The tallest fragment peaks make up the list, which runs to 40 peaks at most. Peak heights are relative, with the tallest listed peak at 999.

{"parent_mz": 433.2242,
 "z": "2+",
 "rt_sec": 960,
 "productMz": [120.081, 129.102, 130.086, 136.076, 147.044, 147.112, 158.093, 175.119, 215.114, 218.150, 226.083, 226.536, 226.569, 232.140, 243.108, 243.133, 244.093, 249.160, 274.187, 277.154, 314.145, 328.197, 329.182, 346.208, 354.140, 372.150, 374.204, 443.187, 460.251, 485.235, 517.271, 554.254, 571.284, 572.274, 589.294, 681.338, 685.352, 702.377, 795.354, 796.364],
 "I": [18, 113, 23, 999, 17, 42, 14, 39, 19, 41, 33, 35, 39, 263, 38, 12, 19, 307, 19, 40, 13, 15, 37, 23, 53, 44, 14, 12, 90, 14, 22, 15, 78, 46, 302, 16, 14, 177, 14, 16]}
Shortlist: {"YLENQAK": "confident, 99%"}
Molecular formula: C38H60N10O13 | Precursor mass error: -0.3 ppm | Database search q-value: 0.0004 | Species: Fervidobacterium pennivorans | Observed mass: 864.434 Da | Stretches of unproven order: none
Ions assigned: {"y1+": 147.112, "y2+": 218.150, "y3+": 346.208, "y4+": 460.251, "y5+": 589.294, "y6+": 702.377, "b2+": 277.154, "y1-H2O+": 129.102, "y1-NH3+": 130.086, "y3-H2O+": 328.197, "y3-NH3+": 329.182, "y5-H2O+": 571.284, "y6-NH3+": 685.352, "a2+": 249.160, "int(NQ-CO)": 215.114, "int(EN-H2O)": 226.083, "int(NQ)": 243.108, "int(LE)": 243.133, "int(EN)": 244.093, "int(NQA)": 314.145, "int(ENQ-H2O)": 354.140, "int(ENQ)": 372.150, "int(ENQA)": 443.187, "int(LENQ)": 485.235, "immonium Y": 136.076}

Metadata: Biological source: Fervidobacterium pennivorans DSM 9078. Cleavage enzyme: trypsin. Spectra were acquired on Orbitrap Exploris 480.